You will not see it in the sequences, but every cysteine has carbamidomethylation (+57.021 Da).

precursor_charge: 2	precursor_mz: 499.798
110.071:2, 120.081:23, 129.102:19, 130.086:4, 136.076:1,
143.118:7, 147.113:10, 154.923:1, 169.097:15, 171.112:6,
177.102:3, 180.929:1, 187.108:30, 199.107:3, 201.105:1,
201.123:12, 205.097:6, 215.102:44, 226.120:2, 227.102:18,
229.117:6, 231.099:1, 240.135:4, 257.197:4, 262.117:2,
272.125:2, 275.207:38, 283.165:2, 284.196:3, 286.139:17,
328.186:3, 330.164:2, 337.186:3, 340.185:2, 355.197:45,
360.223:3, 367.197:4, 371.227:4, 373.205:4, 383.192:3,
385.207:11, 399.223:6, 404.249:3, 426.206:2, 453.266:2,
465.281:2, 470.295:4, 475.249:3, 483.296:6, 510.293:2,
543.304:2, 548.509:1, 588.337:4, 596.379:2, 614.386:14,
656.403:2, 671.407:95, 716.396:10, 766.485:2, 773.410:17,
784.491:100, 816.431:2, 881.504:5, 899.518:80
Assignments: 147.11 = y1, 275.21 = y2, 404.25 = y3, 614.39 = y5, 671.41 = y6, 784.49 = y7, 899.52 = y8, 215.10 = b2, 328.19 = b3, 385.21 = b4, 129.10 = y1-18, 130.09 = y1-17, 257.20 = y2-18, 483.30 = y4-18, 596.38 = y5-18, 766.49 = y7-18, 881.50 = y8-18, 367.20 = b4-18, 187.11 = a2, 143.12 = int(LG-28), 171.11 = int(LG), 199.11 = int(PE-28), 201.12 = int(DL-28), 227.10 = int(PE), 229.12 = int(DL), 284.20 = int(LGL), 286.14 = int(DLG), 337.19 = int(PEK-18), 340.19 = int(LPE), 355.20 = int(PEK), 399.22 = int(DLGL)
Call: VDLGLPEKK [very high]
Matched intensity: 82%
Cleavages seen: 7 of 8
Precursor neutral mass: 997.581 Da
Order not shown by the fragments: L5-P6

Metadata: Peptides were generated by digestion with trypsin. These spectra were measured on Orbitrap Fusion Lumos.